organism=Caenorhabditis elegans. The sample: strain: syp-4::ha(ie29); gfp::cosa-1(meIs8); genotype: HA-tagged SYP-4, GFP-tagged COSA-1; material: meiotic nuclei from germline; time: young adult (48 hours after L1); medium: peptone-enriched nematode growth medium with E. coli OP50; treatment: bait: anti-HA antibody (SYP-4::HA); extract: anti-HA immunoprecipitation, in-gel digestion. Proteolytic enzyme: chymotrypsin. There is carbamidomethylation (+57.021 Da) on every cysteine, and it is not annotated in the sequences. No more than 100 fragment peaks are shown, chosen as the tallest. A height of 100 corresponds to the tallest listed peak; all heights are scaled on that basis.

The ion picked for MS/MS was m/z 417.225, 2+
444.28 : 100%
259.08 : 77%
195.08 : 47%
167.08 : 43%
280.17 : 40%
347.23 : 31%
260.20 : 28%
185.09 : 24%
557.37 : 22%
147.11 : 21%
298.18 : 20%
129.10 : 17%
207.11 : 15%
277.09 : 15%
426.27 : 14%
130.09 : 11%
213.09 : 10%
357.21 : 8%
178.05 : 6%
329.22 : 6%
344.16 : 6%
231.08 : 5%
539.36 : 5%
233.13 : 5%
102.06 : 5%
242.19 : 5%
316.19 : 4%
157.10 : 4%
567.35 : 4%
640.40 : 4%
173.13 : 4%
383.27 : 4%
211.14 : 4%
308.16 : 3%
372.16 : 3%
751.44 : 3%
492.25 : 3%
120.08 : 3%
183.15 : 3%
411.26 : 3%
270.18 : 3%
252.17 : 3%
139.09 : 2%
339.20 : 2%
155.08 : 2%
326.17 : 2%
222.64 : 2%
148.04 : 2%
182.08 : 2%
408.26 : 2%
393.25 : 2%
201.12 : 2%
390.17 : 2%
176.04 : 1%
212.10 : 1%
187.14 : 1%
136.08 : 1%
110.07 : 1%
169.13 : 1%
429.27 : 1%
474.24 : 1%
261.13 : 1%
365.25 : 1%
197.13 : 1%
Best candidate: EM[Oxidation]IPSLK, 99%
Modifications: oxidation on M2 | Intensity explained: 79% | Backbone bonds with an ion: 5 of 6 | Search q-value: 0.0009 | Observed mass: 832.435 Da | Order not fixed by the main ion series: E1-M2
Ions assigned:
m/z 444.28: y4
m/z 259.08: b2-18
m/z 167.08: int PS-18
m/z 280.17: int IPS-18
m/z 347.23: y3
m/z 260.20: y2
m/z 185.09: int PS
m/z 557.37: y5
m/z 147.11: y1
m/z 298.18: int IPS
m/z 129.10: y1-18
m/z 277.09: b2
m/z 426.27: y4-18
m/z 130.09: y1-17
m/z 213.09: b2-64
m/z 329.22: y3-18
m/z 539.36: y5-18
m/z 233.13: int M[Oxidation]I-28
m/z 102.06: a1
m/z 242.19: y2-18
m/z 157.10: int PS-28
m/z 640.40: y6-64
m/z 173.13: int SL-28
m/z 211.14: int IP
m/z 372.16: b3-18
m/z 183.15: int IP-28
m/z 411.26: int IPSL
m/z 270.18: y5-18^2
m/z 326.17: b3-64
m/z 222.64: y4^2
m/z 201.12: int SL
m/z 390.17: b3
m/z 261.13: int M[Oxidation]I